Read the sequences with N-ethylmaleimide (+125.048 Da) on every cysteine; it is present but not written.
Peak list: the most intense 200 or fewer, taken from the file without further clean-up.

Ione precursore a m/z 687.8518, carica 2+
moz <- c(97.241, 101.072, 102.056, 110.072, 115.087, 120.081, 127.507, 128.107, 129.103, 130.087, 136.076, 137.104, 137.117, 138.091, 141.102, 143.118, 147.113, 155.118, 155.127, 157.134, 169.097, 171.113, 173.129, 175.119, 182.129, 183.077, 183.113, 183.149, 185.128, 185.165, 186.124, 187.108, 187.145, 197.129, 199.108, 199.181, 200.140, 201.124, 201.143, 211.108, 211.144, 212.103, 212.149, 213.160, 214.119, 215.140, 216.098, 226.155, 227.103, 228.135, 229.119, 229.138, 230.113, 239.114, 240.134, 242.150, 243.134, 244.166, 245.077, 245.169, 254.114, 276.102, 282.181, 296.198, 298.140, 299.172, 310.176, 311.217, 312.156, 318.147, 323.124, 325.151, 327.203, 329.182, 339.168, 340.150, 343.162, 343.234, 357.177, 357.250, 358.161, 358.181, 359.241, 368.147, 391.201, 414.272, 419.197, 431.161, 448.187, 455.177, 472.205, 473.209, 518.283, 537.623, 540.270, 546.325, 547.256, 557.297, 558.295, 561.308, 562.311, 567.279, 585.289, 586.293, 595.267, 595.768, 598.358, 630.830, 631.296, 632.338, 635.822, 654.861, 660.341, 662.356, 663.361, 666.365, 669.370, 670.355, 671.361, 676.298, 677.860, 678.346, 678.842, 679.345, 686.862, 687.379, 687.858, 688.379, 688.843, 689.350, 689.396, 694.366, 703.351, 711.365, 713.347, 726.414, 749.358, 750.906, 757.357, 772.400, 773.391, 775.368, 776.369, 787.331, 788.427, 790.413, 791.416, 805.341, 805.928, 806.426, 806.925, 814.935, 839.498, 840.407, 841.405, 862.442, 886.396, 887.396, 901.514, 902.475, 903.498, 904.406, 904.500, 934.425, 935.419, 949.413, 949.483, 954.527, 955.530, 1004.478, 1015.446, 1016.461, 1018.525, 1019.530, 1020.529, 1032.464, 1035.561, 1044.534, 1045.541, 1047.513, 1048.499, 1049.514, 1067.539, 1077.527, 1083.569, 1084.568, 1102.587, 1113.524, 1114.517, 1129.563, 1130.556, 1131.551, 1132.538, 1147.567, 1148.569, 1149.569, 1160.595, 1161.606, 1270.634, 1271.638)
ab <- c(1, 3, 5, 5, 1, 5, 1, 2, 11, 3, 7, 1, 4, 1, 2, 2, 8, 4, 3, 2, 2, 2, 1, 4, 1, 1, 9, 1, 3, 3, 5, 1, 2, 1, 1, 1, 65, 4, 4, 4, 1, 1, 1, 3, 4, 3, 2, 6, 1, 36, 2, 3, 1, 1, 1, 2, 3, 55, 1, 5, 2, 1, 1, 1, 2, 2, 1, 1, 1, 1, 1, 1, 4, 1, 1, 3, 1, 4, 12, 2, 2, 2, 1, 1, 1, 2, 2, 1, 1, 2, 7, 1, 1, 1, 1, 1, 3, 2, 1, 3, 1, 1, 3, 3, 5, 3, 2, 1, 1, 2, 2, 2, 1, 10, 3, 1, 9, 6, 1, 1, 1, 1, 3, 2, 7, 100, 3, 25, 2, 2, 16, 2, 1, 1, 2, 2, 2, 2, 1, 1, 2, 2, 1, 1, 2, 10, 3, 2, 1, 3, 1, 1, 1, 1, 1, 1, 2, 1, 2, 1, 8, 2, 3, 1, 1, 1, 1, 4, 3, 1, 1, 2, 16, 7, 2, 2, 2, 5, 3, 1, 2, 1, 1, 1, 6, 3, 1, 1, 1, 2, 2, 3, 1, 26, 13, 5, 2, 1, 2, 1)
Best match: NLEDLQTM[+15.9949]AVPK
Estimated probability: 99%
Molecular formula: C58H99N15O21S; Monoisotopic mass: 1373.6861 Da; Cleavages seen: 11 of 11; Source protein: Lariat debranching enzyme (ldbr, Q9VSD7); Organism: Drosophila melanogaster
Identified fragments: 101.072 is immonium Q, 102.056 is immonium E, 129.103 is y1-H2O, 130.087 is y1-NH3, 143.118 is int(AV-CO), 147.113 is y1, 171.113 is int(AV), 197.129 is int(VP), 200.140 is a2, 201.124 is int(DL-CO), 201.143 is a2+i, 211.108 is b2-NH3, 212.103 is int(QT-H2O), 215.140 is int(LE-CO), 226.155 is y2-H2O, 228.135 is b2, 229.119 is int(DL), 229.138 is b2+i, 230.113 is int(QT), 242.150 is int(LQ), 243.134 is int(LE), 244.166 is y2, 245.077 is int(ED), 245.169 is y2+i, 318.147 is int(M[+15.9949]AV), 329.182 is a3, 339.168 is b3-H2O, 340.150 is b3-NH3, 343.234 is y3, 357.177 is b3, 358.161 is int(LED), 358.181 is b3+i, 414.272 is y4, 419.197 is int(TM[+15.9949]AV), 448.187 is int(QTM[+15.9949]A), 455.177 is b4-NH3, 472.205 is b4, 473.209 is b4+i, 557.297 is a5, 561.308 is y5, 562.311 is y5+i, 567.279 is b5-H2O, 585.289 is b5, 598.358 is y6-CH4SO, 630.830 is y11^2, 662.356 is y6, 663.361 is y6+i, 678.842 is precursor-H2O^2, 679.345 is precursor-H2O^2+i, 713.347 is b6, 726.414 is y7-CH4SO, 772.400 is y7-H2O, 773.391 is y7-NH3, 790.413 is y7, 791.416 is y7+i, 839.498 is y8-CH4SO, 903.498 is y8, 904.500 is y8+i, 954.527 is y9-CH4SO, 955.530 is y9-CH4SO+i, 1004.478 is a9, 1015.446 is b9-NH3, 1018.525 is y9, 1019.530 is y9+i, 1020.529 is y9+2i, 1032.464 is b9, 1067.539 is b10-CH4SO, 1083.569 is y10-CH4SO, 1084.568 is y10-CH4SO+i, 1113.524 is b10-H2O, 1114.517 is b10-NH3, 1129.563 is y10-H2O, 1147.567 is y10, 1148.569 is y10+i, 1149.569 is y10+2i

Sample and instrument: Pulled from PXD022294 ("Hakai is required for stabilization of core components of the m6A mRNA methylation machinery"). organism=Drosophila melanogaster. The sample: strain: S2R+; material: cells; silac mix: Hakai knockdown (heavy) vs lacZ control knockdown (light), forward. Proteins were proteolysed with trypsin. Acquired on Q Exactive Plus with HCD.